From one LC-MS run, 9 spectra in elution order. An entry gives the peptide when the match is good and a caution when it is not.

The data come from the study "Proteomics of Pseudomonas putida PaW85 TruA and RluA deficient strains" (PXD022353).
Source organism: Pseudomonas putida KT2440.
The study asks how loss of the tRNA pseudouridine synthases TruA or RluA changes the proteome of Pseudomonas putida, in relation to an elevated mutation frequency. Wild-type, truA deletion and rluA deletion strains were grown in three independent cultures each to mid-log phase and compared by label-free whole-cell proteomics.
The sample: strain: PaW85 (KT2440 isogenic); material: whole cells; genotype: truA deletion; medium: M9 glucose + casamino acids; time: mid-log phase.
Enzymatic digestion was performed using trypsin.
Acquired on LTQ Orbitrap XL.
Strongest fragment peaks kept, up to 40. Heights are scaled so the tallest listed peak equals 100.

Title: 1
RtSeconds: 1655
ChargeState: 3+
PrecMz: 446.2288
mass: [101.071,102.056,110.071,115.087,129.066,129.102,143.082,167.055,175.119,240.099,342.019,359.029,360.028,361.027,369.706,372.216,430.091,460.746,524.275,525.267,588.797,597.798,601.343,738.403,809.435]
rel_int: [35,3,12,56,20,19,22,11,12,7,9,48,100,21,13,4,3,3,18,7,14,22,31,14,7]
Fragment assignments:
m/z 115.087: a(2)
m/z 101.071: Imm-Q
m/z 601.343: y(6)
m/z 143.082: b(2)
m/z 597.798: y(11)^2
m/z 129.066: internal GA
m/z 738.403: y(7)
m/z 588.797: y(11)-H2O^2
m/z 369.706: y(7)^2
m/z 175.119: y(1)
m/z 110.071: Imm-H
m/z 809.435: y(8)
m/z 102.056: Imm-E
Hits:
1. AAEQQAHGAQAVR (fairly high)
Explained intensity: 51%

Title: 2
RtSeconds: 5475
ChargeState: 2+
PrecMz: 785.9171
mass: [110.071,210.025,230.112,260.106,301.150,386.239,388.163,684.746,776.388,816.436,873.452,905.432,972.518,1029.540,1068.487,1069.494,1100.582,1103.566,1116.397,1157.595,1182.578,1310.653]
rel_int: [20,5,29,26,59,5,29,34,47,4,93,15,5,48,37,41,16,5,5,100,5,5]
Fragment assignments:
m/z 1157.595: y(15)
m/z 873.452: y(11)
m/z 301.150: b(4)
m/z 1029.540: y(13)
m/z 230.112: b(3)
m/z 1100.582: y(14)
m/z 972.518: y(12)
m/z 816.436: y(10)
Hits:
1. TGAAIGAGVGGAAGSAVGAR (fairly high)
Explained intensity: 56%
Probably co-isolated: VC[+57.0215]QIYEGTSDIQR (2+), giving b(2) 260.106, b(3) 388.163, y(7) 776.388, y(8) 905.432, y(9) 1068.487

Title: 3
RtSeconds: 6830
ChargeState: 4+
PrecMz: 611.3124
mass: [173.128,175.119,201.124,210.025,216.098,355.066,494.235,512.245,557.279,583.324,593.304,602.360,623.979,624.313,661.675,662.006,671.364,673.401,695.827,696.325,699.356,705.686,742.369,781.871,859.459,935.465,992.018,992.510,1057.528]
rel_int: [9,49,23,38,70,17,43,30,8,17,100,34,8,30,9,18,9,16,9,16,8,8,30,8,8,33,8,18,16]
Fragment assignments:
m/z 593.304: y(11)-NH3^2
m/z 216.098: internal SQ
m/z 175.119: y(1)
m/z 602.360: y(5)
m/z 935.465: y(17)^2
m/z 201.124: b(2)
m/z 662.006: y(18)^3+i
m/z 673.401: y(6)
m/z 1057.528: y(19)^2
m/z 173.128: a(2)
m/z 661.675: y(18)^3
m/z 859.459: y(8)
m/z 623.979: y(17)^3
m/z 992.018: y(18)^2
Hits:
1. ISQMISEEHGKTLEDAAGELKR (medium)
2. ISQMISEEHGKTIEDAAGELKR (very low)
The I/L forms fit the peaks equally well.

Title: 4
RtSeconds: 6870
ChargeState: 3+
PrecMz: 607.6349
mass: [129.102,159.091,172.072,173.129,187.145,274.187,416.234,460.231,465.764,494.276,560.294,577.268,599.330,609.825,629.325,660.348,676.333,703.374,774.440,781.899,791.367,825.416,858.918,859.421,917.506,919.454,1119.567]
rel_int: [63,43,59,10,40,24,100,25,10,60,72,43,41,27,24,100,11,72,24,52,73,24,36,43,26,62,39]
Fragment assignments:
m/z 660.348: y(13)^2
m/z 791.367: y(8)
m/z 560.294: y(11)^2
m/z 919.454: y(9)
m/z 172.072: b(2)
m/z 781.899: y(15)^2
m/z 159.091: Imm-W
m/z 577.268: y(6)
m/z 1119.567: y(11)
m/z 609.825: y(12)^2
m/z 460.231: y(9)^2
m/z 825.416: y(16)^2
m/z 676.333: y(7)
Hits:
1. NGSGWTVSIKDVNSGGSR (high)
Explained intensity: 52%

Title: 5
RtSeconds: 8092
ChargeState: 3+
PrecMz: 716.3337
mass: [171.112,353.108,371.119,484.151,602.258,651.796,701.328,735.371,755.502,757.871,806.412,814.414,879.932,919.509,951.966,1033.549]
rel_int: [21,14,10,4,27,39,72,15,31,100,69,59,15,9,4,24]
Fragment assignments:
m/z 757.871: y(12)^2
m/z 701.328: y(11)^2
m/z 814.414: y(13)^2
m/z 651.796: y(10)^2
m/z 602.258: y(9)^2
m/z 879.932: y(14)^2
m/z 371.119: b(4)-H2O
m/z 951.966: y(16)^2
Hits:
1. EDGSMLLVVPEEC[+57.0215]RNNER (fairly high)
Explained intensity: 64%

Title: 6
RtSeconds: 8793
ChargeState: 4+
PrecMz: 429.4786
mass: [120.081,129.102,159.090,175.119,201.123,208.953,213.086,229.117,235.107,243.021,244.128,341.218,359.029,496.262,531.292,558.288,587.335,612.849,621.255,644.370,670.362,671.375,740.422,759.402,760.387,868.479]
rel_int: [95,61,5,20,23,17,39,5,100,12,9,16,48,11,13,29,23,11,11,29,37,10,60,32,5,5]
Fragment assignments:
m/z 120.081: Imm-F
m/z 129.102: y(1)-H2O
m/z 740.422: y(6)
m/z 670.362: y(11)^2
m/z 201.123: a(2)
m/z 341.218: y(3)
m/z 496.262: y(12)^3
m/z 612.849: y(10)^2
m/z 229.117: b(2)
m/z 868.479: y(7)
m/z 159.090: Imm-W
Hits:
1. IDFDKDLQGWRPPK (fairly high)
Explained intensity: 45%

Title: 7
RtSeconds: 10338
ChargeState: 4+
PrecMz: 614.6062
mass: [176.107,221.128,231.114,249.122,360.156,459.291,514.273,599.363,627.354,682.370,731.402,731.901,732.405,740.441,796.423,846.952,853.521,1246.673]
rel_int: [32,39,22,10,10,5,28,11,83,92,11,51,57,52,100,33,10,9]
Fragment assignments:
m/z 627.354: b(6)
m/z 740.441: b(7)
m/z 514.273: b(5)
m/z 731.402: y(7)
m/z 599.363: a(6)
m/z 853.521: b(8)
m/z 1246.673: y(12)
m/z 459.291: y(4)
Hits:
1. RNVSGIILLDKPLGFTSNAALQK (fairly high)
Explained intensity: 32%

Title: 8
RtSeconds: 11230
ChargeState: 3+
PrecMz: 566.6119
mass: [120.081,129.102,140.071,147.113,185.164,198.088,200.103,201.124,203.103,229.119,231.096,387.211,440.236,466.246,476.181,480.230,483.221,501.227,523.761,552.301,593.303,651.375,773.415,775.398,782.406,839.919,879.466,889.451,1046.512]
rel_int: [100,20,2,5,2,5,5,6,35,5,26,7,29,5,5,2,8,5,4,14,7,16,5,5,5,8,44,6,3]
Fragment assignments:
m/z 120.081: Imm-F
m/z 879.466: y(7)
m/z 203.103: a(2)
m/z 440.236: y(7)^2
m/z 231.096: b(2)
m/z 129.102: y(1)-H2O
m/z 651.375: y(5)
m/z 552.301: y(4)
m/z 483.221: b(6)-H2O
m/z 782.406: y(6)
m/z 200.103: internal AGA
m/z 147.113: y(1)
m/z 501.227: b(6)
Hits:
1. TEAGAAFGNPMVYLEK (fairly high)
Explained intensity: 80%

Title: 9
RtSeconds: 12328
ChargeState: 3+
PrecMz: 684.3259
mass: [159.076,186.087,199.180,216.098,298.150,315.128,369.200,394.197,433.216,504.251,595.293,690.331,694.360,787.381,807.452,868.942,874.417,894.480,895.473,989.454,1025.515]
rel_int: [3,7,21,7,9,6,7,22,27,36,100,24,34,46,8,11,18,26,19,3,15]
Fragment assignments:
m/z 787.381: y(7)
m/z 504.251: y(5)
m/z 433.216: y(4)
m/z 690.331: y(6)
m/z 394.197: y(7)^2
m/z 874.417: y(8)
m/z 315.128: b(3)
m/z 159.076: a(2)
m/z 989.454: y(9)
Hits:
1. ADQWLLYATDSPWAGNSR (fairly high)
Explained intensity: 41%
Probably co-isolated: ASGQAQGILSLMSIVPEHGR (3+), giving b(3) 216.098, y(3) 369.200, y(5) 595.293, y(6) 694.360, y(7) 807.452, y(8) 894.480, y(9) 1025.515